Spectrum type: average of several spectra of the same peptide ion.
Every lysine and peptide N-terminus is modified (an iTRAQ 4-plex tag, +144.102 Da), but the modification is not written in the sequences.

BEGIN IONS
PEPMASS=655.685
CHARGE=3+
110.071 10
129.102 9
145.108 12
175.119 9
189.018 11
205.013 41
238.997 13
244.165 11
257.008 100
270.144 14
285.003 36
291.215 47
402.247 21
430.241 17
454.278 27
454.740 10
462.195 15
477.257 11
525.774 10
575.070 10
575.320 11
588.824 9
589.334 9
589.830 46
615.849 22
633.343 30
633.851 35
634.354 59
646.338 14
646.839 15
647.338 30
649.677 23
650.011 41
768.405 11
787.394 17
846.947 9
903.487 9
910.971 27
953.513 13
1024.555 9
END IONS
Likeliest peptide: EGVLEDSNKNHYK
How sure: strong
Modified residues: only the fixed ones | Bond coverage: 5 of 12
Fragment annotation:
ion	m/z
y1	291.215
y7^2	589.830
parent-NH3^3	650.011
y8^2	647.338
y2	454.278
parent-H2O^3	649.677
a3	402.247
b6	787.394
b3	430.241
cleaved tag	145.108
y10^2	768.405
imm(H)	110.071

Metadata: organism=Plasmodium falciparum. MS2 fragmentation method: HCD.